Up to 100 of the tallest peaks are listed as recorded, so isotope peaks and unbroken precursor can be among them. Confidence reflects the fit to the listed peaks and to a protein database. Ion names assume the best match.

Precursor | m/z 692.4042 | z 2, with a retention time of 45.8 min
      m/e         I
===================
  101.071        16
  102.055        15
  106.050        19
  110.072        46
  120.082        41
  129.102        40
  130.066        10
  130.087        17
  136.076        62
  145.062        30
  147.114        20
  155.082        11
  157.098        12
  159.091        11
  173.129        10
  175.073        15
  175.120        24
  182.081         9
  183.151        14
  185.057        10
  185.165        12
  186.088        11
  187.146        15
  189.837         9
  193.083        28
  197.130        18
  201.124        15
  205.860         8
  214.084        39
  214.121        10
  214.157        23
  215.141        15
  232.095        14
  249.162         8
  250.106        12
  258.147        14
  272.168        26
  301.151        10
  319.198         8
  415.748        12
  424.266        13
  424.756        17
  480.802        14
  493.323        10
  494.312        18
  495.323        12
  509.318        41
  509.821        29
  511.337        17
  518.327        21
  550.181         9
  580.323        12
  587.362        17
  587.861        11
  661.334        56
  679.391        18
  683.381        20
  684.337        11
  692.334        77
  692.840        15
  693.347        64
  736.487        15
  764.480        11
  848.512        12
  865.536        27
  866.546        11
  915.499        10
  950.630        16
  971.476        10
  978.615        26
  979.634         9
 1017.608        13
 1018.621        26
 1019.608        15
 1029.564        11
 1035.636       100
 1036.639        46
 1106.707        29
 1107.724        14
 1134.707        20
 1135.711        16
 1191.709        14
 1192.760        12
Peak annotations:
101.071  a1
106.050  y1
175.073  y2-H2O
193.083  y2
214.121  internal-GVG
214.157  a2
232.095  y3-H2O
250.106  y3
258.147  internal-GVT
301.151  internal-GVGS
424.266  b8-H2O++
424.756  b8-NH3++
480.802  b9-H2O++
493.323  b4-H2O
494.312  b4-NH3
509.318  b10-H2O++
509.821  b10-H2O++ isotope
511.337  b4
518.327  b10++
587.362  b12-H2O++
587.861  b12-H2O++ isotope
736.487  a7
764.480  b7
848.512  b8-NH3
865.536  b8
866.546  b8 isotope
978.615  b9
1018.621  b10-NH3
1029.564  y11
1035.636  b10
1036.639  b10 isotope
1106.707  a11
1134.707  b11
1135.711  b11 isotope
Sequences that fit: {"QLLRPGVTLGVGSS": "99%"}
Modified residues: none; Calculated monoisotopic mass: 1382.7882 Da; Taxon: Saccharomyces cerevisiae; Measured neutral mass: 1382.794 Da; Residues whose order the peaks leave open: Q1-L3, P5-V7

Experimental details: Taxon: Saccharomyces cerevisiae. Conditions of this sample: material: mitochondria; genotype: fmp40 deletion; method: Orbitrap Exploris 480, DDA positive mode. Digestion was done with trypsin. Fragmented by HCD.